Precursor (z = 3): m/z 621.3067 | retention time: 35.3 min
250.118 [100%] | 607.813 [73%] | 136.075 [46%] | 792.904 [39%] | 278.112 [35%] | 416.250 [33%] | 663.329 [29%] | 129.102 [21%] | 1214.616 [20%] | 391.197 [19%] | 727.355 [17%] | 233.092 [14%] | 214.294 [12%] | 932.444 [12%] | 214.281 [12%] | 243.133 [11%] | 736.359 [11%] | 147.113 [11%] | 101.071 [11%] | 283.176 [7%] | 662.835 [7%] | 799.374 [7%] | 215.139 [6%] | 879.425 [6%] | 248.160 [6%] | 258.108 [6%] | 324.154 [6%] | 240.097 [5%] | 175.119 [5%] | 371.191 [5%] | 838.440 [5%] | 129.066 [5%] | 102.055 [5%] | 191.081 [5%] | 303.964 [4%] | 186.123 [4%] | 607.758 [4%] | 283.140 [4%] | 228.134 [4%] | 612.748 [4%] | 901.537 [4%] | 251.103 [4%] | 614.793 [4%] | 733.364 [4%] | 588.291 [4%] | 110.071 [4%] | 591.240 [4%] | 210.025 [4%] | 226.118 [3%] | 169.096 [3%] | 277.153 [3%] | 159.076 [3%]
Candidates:
#1 NYLEQPGKEC[+57.0215]VQPATK (90%)
Modifications: carbamidomethylation on C10; Monoisotopic mass: 1860.9040 Da; Mass error: -3.1 ppm; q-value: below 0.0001; Protein: Sarcoplasmic/endoplasmic reticulum calcium ATPase 2 (Atp2a2, O55143); Position in protein: 989-1004; Precursor neutral mass: 1860.898 Da
Peaks accounted for:
250.118 [100%] a2 | 607.813 [73%] y11²⁺ | 136.075 [46%] imm Y | 792.904 [39%] y14²⁺ | 278.112 [35%] b2 | 416.250 [33%] y4 | 663.329 [29%] y12-NH3²⁺ | 129.102 [21%] y1-H2O | 1214.616 [20%] y11 | 391.197 [19%] b3 | 727.355 [17%] none | 233.092 [14%] none | 214.294 [12%] none | 932.444 [12%] y8 | 214.281 [12%] none | 243.133 [11%] internal-LE | 736.359 [11%] y13²⁺ | 147.113 [11%] y1 | 101.071 [11%] imm Q | 283.176 [7%] internal-PGK | 662.835 [7%] y12-H2O²⁺ | 799.374 [7%] b14-NH3²⁺ | 215.139 [6%] internal-LE-CO | 879.425 [6%] none | 248.160 [6%] y2 | 258.108 [6%] internal-EQ | 324.154 [6%] none | 240.097 [5%] internal-EQ-H2O | 175.119 [5%] none | 371.191 [5%] internal-LEQ | 838.440 [5%] none | 129.066 [5%] none | 102.055 [5%] imm E | 191.081 [5%] none | 303.964 [4%] none | 186.123 [4%] internal-GK | 607.758 [4%] none | 283.140 [4%] internal-QPG | 228.134 [4%] internal-VQ | 612.748 [4%] none | 901.537 [4%] none | 251.103 [4%] none | 614.793 [4%] none | 733.364 [4%] none | 588.291 [4%] none | 110.071 [4%] none | 591.240 [4%] none | 210.025 [4%] none | 226.118 [3%] internal-QP | 169.096 [3%] internal-PA | 277.153 [3%] internal-YL | 159.076 [3%] none

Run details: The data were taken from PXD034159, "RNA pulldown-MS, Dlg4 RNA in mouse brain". This one is from Mus musculus. The study aims to find brain RNA-binding proteins that prefer m6A-modified RNA. Biotinylated RNA baits from a known m6A site in the Dlg4 (PSD-95) mRNA 3'-UTR, carrying m6A or unmodified A, were used for pulldowns from mouse brain lysate. Enrichment was compared against the A-RNA and no-RNA pulldowns. Conditions of this sample: material: brain lysate; extract: RNA pulldown eluate (biotin elution). The protease used was trypsin. Which instrument? Q Exactive HF.